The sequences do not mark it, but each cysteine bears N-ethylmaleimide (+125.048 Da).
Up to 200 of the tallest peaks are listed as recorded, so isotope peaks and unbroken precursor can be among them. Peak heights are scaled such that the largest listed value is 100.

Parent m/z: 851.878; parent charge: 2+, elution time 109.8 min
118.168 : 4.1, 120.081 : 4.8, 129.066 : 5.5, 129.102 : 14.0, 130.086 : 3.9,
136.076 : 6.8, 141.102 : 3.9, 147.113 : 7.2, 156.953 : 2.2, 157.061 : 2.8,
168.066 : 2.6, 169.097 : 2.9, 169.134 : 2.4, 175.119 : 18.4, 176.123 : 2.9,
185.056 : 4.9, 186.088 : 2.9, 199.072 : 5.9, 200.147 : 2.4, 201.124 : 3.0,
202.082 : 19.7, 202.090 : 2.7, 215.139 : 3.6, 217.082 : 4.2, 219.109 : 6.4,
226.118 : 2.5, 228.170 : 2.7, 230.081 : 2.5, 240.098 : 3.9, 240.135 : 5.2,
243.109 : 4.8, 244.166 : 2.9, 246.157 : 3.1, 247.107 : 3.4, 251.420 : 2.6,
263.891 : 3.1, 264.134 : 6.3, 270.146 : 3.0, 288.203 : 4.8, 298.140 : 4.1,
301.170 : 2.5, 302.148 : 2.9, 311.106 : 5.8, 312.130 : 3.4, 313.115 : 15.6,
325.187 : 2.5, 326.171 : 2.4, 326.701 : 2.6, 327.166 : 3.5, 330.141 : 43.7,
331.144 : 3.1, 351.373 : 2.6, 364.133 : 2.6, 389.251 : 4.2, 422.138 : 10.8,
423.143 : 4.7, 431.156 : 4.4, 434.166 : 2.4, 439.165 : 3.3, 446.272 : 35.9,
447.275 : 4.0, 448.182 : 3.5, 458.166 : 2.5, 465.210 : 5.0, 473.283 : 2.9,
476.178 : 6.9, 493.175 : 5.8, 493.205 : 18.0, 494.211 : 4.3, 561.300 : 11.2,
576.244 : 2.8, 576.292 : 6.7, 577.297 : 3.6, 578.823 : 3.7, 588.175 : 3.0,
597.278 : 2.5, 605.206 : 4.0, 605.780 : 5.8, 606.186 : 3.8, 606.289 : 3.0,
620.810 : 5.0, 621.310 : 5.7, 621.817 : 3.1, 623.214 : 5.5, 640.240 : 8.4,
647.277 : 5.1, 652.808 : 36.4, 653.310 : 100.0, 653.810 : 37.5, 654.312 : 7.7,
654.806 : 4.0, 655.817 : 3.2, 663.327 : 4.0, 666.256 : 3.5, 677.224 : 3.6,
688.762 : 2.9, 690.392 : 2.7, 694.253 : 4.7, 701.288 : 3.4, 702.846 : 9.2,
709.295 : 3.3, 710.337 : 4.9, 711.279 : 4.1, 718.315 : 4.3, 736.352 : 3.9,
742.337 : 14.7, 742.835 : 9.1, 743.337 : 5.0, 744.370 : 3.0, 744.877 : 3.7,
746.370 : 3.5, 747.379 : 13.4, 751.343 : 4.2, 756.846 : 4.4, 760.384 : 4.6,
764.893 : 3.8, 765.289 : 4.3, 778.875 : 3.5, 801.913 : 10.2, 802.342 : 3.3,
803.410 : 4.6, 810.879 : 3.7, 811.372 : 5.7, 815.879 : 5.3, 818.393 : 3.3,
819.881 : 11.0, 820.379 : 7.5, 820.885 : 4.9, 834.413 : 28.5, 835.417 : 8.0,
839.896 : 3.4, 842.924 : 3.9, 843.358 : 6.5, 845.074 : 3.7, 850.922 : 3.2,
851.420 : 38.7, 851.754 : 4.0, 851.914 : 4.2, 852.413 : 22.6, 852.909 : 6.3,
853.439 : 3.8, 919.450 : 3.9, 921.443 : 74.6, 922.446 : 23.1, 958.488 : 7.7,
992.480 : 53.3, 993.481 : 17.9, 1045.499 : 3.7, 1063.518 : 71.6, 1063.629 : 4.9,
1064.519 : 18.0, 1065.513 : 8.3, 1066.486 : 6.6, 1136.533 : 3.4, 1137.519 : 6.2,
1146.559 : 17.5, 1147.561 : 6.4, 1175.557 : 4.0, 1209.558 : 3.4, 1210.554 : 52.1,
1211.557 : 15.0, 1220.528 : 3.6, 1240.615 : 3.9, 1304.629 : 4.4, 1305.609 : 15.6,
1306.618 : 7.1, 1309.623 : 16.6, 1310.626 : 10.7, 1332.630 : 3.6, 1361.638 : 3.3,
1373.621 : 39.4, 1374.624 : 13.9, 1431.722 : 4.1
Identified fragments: 136.08 immonium Y; 175.12 y1; 176.12 y1 M+1; 185.06 b2-17; 202.08 b2; 215.14 internal TL; 243.11 internal NQ; 288.20 y2; 302.15 a3; 311.11 internal YM[Oxidation]; 312.13 b3-18; 313.12 b3-17; 330.14 b3; 331.14 b3 M+1; 389.25 y3; 439.17 internal QYM[Oxidation]; 446.27 y4; 447.28 y4 M+1; 465.21 a4; 476.18 b4-17; 493.21 b4; 494.21 b4 M+1; 561.30 y5; 576.24 b5-64; 605.78 y11^2+; 623.21 b5-17; 640.24 b5; 647.28 b6-64; 694.25 b6-17; 711.28 b6; 718.32 b7-64; 742.34 y13-18^2+; 742.84 y13-18^2+ M+1; 743.34 y13-18^2+ M+2; 747.38 y6; 751.34 y13^2+; 765.29 b7-17; 819.88 precursor-64^2+; 820.38 precursor-64^2+ M+1; 820.89 precursor-64^2+ M+2; 834.41 y7; 835.42 y7 M+1; 843.36 precursor-17^2+; 921.44 y8; 922.45 y8 M+1; 992.48 y9; 993.48 y9 M+1; 1045.50 y10-18; 1063.52 y10; 1064.52 y10 M+1; 1065.51 y10 M+2; 1146.56 y11-64; 1147.56 y11-64 M+1; 1210.55 y11; 1211.56 y11 M+1; 1309.62 y12-64; 1310.63 y12-64 M+1; 1373.62 y12; 1374.62 y12 M+1
ID: SNQYM[Oxidation]AASSWDGTLR (confidence 99%)
PTMs: oxidation on M5 | Calculated mass: 1701.7417 Da | Bonds covered: 13 of 14 | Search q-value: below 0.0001 | Protein match: Mitotic checkpoint control protein (Bub3, O76523) | Position in protein: 25-39 | Organism: Drosophila melanogaster | Observed mass: 1701.741 Da | Residues the ladder does not order: S1-N2

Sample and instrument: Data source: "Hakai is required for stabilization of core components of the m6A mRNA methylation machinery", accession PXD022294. Sample species: Drosophila melanogaster. Digested with trypsin. MS instrument: Q Exactive Plus | fragmentation: HCD.